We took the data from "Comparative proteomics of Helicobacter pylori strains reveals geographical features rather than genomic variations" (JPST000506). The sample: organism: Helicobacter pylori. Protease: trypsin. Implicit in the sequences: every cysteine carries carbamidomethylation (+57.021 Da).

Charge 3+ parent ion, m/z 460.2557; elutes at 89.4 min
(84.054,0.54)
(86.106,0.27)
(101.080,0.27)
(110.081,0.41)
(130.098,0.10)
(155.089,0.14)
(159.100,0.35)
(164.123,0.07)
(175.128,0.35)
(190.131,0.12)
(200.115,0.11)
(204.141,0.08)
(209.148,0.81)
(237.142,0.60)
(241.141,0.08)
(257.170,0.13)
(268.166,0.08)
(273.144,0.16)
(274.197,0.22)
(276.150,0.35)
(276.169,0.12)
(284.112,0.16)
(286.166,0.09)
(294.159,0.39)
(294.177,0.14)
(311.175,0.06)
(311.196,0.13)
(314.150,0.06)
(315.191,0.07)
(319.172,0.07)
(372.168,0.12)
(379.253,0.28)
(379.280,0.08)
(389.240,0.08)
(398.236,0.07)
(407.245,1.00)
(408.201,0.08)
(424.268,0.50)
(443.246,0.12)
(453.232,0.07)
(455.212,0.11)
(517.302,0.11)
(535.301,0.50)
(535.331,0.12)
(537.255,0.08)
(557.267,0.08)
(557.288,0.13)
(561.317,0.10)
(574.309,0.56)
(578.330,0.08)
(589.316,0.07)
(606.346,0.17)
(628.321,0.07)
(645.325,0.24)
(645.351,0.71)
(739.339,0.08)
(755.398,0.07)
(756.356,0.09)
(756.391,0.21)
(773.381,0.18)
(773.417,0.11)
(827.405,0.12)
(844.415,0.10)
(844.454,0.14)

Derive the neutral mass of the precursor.
Taking the proton mass 1.00728 off the m/z and then multiplying by 3 gives 1377.745 Da.

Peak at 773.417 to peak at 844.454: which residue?
Gap of 71.037 observed, consistent with residue mass 71.037 for alanine (A).

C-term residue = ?
It is arginine (R).

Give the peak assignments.
574.309 -> y4, 645.351 -> y5, 773.417 -> y6, 844.454 -> y7, 294.159 -> b3, 407.245 -> b4, 535.301 -> b5, 606.346 -> b6, 443.246 -> y3-NH3, 557.288 -> y4-NH3, 628.321 -> y5-NH3, 756.391 -> y6-NH3, 276.150 -> b3-H2O, 389.240 -> b4-H2O, 517.302 -> b5-H2O, 589.316 -> b6-NH3, 379.253 -> a4, 314.150 -> internal QAN, 372.168 -> internal ANW

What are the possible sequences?
  HVGIQAQANWVR, 99%